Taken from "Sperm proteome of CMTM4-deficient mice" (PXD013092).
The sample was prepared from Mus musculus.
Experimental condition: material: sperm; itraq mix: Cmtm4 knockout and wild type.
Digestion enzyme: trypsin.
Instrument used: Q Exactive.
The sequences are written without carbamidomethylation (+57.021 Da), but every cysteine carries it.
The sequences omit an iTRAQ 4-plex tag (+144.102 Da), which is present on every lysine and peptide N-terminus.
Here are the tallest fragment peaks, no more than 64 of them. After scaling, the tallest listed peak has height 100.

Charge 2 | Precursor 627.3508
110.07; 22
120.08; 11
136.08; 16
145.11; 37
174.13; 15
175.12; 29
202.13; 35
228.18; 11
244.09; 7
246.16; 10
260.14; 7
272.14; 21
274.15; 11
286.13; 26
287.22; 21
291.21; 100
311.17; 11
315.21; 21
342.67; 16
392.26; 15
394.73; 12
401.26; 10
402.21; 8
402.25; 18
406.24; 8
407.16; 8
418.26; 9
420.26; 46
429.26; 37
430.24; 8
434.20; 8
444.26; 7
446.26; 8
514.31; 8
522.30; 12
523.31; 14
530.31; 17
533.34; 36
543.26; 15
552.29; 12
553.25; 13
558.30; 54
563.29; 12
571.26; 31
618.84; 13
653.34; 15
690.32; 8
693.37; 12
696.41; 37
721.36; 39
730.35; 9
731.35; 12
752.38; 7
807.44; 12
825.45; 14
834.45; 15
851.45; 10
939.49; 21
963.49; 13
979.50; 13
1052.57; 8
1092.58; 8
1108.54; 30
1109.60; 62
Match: GLNEYLEK (high)
Modified residues: only the fixed ones
Molecular formula: C51[13C]6H92N12[15N]2O17
Monoisotopic mass: 1252.6907 Da
Share of listed intensity explained: 55%
Bond coverage: 7 of 7
Order not shown by the fragments: none
Fragment ions: immonium Y 136.08; intact tag 145.11; a1 174.13; b1 202.13; int NE 244.09; a2 287.22; y1 291.21; b2 315.21; a3 401.26; y2-H2O 402.25; int NEY 407.16; y2 420.26; b3 429.26; a4 530.31; y3 533.34; b4 558.30; p-NH3++ 618.84; a5 693.37; y4 696.41; b5 721.36; y5-H2O 807.44; y5 825.45; b6 834.45; y6 939.49; b7 963.49; y7 1052.57